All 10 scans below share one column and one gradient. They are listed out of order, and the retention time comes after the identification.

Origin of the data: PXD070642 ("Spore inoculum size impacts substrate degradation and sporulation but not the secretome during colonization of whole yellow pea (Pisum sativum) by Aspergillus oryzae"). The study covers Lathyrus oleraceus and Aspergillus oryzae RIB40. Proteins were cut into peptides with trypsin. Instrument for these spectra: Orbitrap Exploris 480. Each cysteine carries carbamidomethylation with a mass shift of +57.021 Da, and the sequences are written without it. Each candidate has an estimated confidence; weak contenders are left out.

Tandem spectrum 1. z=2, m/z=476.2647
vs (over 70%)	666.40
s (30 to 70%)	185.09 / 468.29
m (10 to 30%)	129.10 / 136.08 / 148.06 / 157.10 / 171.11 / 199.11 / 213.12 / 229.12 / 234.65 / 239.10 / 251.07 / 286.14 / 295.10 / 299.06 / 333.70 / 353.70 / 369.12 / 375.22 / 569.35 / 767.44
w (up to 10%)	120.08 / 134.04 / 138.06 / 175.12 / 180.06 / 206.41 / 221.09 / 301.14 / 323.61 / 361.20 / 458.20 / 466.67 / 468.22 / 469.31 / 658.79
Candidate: SPTPTPPVR
Match confidence: 0.99
Fragment ions:
| m/z | ion |
|---|---|
| 157.10 | a2 |
| 171.11 | PT-CO internal |
| 175.12 | y1 |
| 185.09 | b2 |
| 199.11 | PT internal |
| 234.65 | y4++ |
| 286.14 | b3 |
| 333.70 | y6++ |
| 375.22 | y7-H2O++ |
| 468.29 | y4 |
| 569.35 | y5 |
| 666.40 | y6 |
| 767.44 | y7 |
RT (min): 25.4

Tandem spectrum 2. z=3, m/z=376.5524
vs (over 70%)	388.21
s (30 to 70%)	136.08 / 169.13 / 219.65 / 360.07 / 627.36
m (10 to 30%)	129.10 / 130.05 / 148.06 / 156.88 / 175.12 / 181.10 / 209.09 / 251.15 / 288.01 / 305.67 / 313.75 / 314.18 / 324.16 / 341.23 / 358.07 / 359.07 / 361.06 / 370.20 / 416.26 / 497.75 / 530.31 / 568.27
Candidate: LHHIPNQLR
Match confidence: 0.99
Fragment ions:
| m/z | ion |
|---|---|
| 175.12 | y1 |
| 251.15 | b2 |
| 305.67 | y5-NH3++ |
| 314.18 | y5++ |
| 370.20 | b3-H2O |
| 388.21 | b3 |
| 416.26 | y3 |
| 530.31 | y4 |
| 627.36 | y5 |
RT (min): 21.0

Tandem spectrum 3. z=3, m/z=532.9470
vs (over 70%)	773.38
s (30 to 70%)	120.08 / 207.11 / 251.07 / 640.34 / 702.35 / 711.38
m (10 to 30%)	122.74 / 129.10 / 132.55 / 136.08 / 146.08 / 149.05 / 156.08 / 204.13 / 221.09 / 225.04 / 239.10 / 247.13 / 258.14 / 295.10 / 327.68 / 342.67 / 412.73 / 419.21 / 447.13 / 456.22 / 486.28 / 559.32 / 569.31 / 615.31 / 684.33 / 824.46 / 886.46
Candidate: RSEIESALAAIHDGK
Match confidence: 0.99
Fragment ions:
| m/z | ion |
|---|---|
| 129.10 | y1-H2O |
| 204.13 | y2 |
| 342.67 | b6-H2O++ |
| 412.73 | y8++ |
| 456.22 | y4 |
| 486.28 | b4 |
| 569.31 | y5 |
| 615.31 | b5 |
| 640.34 | y6 |
| 684.33 | b6-H2O |
| 702.35 | b6 |
| 711.38 | y7 |
| 773.38 | b7 |
| 824.46 | y8 |
| 886.46 | b8 |
RT (min): 51.6

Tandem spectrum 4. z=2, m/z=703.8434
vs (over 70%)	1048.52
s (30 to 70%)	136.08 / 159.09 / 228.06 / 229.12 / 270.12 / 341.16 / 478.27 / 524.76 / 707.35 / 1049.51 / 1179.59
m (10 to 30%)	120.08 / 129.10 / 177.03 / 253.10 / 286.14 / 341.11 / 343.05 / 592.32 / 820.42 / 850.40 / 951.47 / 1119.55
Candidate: WTAPMIDNPAYK
Match confidence: 0.99
Fragment ions:
| m/z | ion |
|---|---|
| 129.10 | y1-H2O |
| 136.08 | immonium Y |
| 159.09 | immonium W |
| 229.12 | ID internal |
| 270.12 | b2-H2O |
| 341.16 | b3-H2O |
| 478.27 | y4 |
| 524.76 | y9++ |
| 592.32 | y5 |
| 707.35 | y6 |
| 820.42 | y7 |
| 951.47 | y8 |
| 1048.52 | y9 |
| 1119.55 | y10 |
RT (min): 55.7

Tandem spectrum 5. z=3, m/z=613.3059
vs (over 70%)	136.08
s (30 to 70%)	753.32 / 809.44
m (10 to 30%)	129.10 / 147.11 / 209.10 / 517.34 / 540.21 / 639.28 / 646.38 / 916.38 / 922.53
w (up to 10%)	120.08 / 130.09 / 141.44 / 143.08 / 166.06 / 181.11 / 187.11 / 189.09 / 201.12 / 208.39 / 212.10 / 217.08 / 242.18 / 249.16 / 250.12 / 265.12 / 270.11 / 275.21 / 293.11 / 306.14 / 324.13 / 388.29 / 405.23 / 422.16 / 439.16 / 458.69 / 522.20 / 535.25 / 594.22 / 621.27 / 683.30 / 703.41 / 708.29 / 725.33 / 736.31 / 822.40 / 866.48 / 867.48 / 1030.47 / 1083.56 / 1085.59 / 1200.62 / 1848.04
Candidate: AHDDTVNYLYEELKK
Match confidence: 0.99
Fragment ions:
| m/z | ion |
|---|---|
| 129.10 | y1-H2O |
| 130.09 | y1-NH3 |
| 136.08 | immonium Y |
| 147.11 | y1 |
| 181.11 | a2 |
| 189.09 | DT-CO internal |
| 201.12 | TV internal |
| 209.10 | b2 |
| 217.08 | DT internal |
| 242.18 | LK internal |
| 265.12 | YE-CO internal |
| 275.21 | y2 |
| 293.11 | YE internal |
| 324.13 | b3 |
| 388.29 | y3 |
| 405.23 | y6++ |
| 422.16 | YEE internal |
| 439.16 | b4 |
| 458.69 | b8++ |
| 517.34 | y4 |
| 522.20 | b5-H2O |
| 540.21 | b5 |
| 621.27 | b6-H2O |
| 639.28 | b6 |
| 646.38 | y5 |
| 725.33 | a7 |
| 753.32 | b7 |
| 809.44 | y6 |
| 916.38 | b8 |
| 922.53 | y7 |
| 1085.59 | y8 |
RT (min): 52.5

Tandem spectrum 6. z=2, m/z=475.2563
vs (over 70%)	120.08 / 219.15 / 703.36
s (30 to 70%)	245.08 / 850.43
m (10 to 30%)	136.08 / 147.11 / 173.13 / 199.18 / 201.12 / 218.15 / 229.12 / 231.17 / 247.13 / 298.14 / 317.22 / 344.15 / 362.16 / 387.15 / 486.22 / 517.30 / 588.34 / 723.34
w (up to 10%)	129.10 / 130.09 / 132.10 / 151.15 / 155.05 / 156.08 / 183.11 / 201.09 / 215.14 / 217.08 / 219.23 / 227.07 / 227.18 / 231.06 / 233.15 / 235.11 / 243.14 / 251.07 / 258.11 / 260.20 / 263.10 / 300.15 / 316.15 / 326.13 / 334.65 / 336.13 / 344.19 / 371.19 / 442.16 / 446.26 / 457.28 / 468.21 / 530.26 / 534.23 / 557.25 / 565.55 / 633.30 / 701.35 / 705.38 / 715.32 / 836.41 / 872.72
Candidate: VFDAAEVAK
Match confidence: 0.90
Fragment ions:
| m/z | ion |
|---|---|
| 120.08 | immonium F |
| 129.10 | y1-H2O |
| 130.09 | y1-NH3 |
| 147.11 | y1 |
| 201.09 | AE internal |
| 201.12 | y2-NH3 |
| 218.15 | y2 |
| 219.15 | a2 |
| 229.12 | EV internal |
| 235.11 | FD-CO internal |
| 258.11 | DAA internal |
| 263.10 | FD internal |
| 300.15 | AEV internal |
| 317.22 | y3 |
| 371.19 | AAEV internal |
| 387.15 | DAAE internal |
| 446.26 | y4 |
| 517.30 | y5 |
| 588.34 | y6 |
| 633.30 | b6 |
| 703.36 | y7 |
| 850.43 | y8 |
RT (min): 35.4

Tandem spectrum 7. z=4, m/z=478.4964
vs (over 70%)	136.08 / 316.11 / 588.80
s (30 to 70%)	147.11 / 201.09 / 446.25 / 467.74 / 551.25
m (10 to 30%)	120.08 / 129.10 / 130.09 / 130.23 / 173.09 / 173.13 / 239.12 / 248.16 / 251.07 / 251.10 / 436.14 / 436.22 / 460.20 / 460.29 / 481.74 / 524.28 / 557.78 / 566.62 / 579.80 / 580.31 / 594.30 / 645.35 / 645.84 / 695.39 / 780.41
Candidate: LTHTGSSIHLELADGMTK
Match confidence: 0.99
Fragment ions:
| m/z | ion |
|---|---|
| 129.10 | y1-H2O |
| 130.09 | y1-NH3 |
| 147.11 | y1 |
| 248.16 | y2 |
| 436.22 | y4 |
| 467.74 | b9++ |
| 524.28 | b10++ |
| 551.25 | y5 |
| 557.78 | y10++ |
| 579.80 | b11-H2O++ |
| 588.80 | b11++ |
| 645.35 | b12++ |
RT (min): 44.5

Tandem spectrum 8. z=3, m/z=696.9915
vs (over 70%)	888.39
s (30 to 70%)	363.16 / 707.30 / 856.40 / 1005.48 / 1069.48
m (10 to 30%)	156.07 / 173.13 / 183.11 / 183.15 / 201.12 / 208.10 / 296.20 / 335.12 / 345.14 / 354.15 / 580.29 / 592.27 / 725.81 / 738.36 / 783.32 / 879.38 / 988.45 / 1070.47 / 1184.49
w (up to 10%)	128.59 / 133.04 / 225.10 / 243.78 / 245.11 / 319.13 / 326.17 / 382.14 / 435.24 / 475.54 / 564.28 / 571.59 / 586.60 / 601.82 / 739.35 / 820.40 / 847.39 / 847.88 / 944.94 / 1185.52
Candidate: ISIPIDHEDPSM[+15.9949]GTYQNR
Match confidence: 0.99
Fragment ions:
| m/z | ion |
|---|---|
| 173.13 | a2 |
| 183.11 | b2-H2O |
| 201.12 | b2 |
| 296.20 | b3-H2O |
| 326.17 | PID internal |
| 382.14 | DHE internal |
| 580.29 | y4 |
| 592.27 | PIDHE internal |
| 707.30 | PIDHED internal |
| 725.81 | y12++ |
| 738.36 | y6 |
| 783.32 | y13++ |
| 879.38 | y15-H2O++ |
| 888.39 | y15++ |
| 944.94 | y16++ |
| 988.45 | y17++ |
| 1005.48 | y9-CH4SO |
| 1069.48 | y9 |
| 1184.49 | y10 |
RT (min): 43.1

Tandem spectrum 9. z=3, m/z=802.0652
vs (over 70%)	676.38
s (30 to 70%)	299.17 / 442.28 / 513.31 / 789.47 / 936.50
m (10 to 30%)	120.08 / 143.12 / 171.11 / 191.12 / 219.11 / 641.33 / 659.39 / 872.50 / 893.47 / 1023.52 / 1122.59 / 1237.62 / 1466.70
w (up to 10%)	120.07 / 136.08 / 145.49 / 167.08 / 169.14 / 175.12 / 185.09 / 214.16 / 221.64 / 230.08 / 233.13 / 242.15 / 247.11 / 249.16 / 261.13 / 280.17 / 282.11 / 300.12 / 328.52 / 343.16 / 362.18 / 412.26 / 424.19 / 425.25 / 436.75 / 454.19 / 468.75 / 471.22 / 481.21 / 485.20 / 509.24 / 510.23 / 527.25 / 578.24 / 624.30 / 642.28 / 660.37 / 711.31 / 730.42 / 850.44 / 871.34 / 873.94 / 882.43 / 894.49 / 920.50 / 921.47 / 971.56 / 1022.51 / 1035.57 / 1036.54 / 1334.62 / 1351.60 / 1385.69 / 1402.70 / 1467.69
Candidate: GIQINDPSINDDSVM[+15.9949]IYAPAVR
Match confidence: 0.99
Fragment ions:
| m/z | ion |
|---|---|
| 136.08 | immonium Y |
| 143.12 | a2 |
| 167.08 | PS-H2O internal |
| 171.11 | b2 |
| 175.12 | y1 |
| 185.09 | PS internal |
| 214.16 | IQ-CO internal |
| 221.64 | y4++ |
| 230.08 | ND internal |
| 233.13 | M[+15.9949]I-CO internal |
| 242.15 | IQ internal |
| 247.11 | VM[+15.9949] internal |
| 261.13 | M[+15.9949]I internal |
| 299.17 | b3 |
| 300.12 | DPS internal |
| 343.16 | IND internal |
| 412.26 | b4 |
| 424.19 | M[+15.9949]IY internal |
| 425.25 | y4-NH3 |
| 436.75 | y8-CH4SO++ |
| 442.28 | y4 |
| 468.75 | y8++ |
| 471.22 | QIND internal |
| 513.31 | y5 |
| 527.25 | PSIND internal |
| 624.30 | b6-NH3 |
| 641.33 | b6 |
| 642.28 | PSINDD internal |
| 676.38 | y6 |
| 789.47 | y7 |
| 850.44 | y16-CH4SO++ |
| 872.50 | y8-CH4SO |
| 882.43 | y16++ |
| 921.47 | b9-NH3 |
| 936.50 | y8 |
| 1035.57 | y9 |
| 1122.59 | y10 |
| 1237.62 | y11 |
| 1351.60 | b13-H2O |
| 1402.70 | y13-CH4SO |
| 1466.70 | y13 |
RT (min): 64.8

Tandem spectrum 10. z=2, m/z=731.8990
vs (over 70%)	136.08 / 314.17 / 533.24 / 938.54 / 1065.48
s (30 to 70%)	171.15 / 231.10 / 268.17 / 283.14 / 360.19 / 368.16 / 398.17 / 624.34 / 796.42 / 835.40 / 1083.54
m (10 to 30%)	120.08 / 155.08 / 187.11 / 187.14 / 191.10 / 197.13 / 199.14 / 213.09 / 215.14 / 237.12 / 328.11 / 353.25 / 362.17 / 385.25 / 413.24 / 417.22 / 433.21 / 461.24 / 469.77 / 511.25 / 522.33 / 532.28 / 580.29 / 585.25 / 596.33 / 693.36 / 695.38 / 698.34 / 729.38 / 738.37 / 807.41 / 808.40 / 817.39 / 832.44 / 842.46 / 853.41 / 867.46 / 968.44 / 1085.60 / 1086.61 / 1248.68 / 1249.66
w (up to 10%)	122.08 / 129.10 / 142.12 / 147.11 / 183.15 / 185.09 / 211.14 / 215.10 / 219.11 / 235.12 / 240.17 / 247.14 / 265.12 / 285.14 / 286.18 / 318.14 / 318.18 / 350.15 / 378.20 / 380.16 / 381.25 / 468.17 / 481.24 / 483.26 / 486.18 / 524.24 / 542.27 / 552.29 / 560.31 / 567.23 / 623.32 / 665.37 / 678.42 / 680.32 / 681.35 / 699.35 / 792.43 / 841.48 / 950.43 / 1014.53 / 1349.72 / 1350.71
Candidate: ITYFPYGVYLVK
Match confidence: 0.99
Fragment ions:
| m/z | ion |
|---|---|
| 120.08 | immonium F |
| 129.10 | y1-H2O |
| 136.08 | immonium Y |
| 147.11 | y1 |
| 187.14 | a2 |
| 197.13 | b2-H2O |
| 215.14 | b2 |
| 360.19 | b3-H2O |
| 378.20 | b3 |
| 417.22 | PYGV internal |
| 469.77 | y8++ |
| 522.33 | y4 |
| 678.42 | y6 |
| 693.36 | PYGVYL internal |
| 841.48 | y7 |
| 938.54 | y8 |
| 1085.60 | y9 |
| 1248.68 | y10 |
| 1349.72 | y11 |
RT (min): 76.8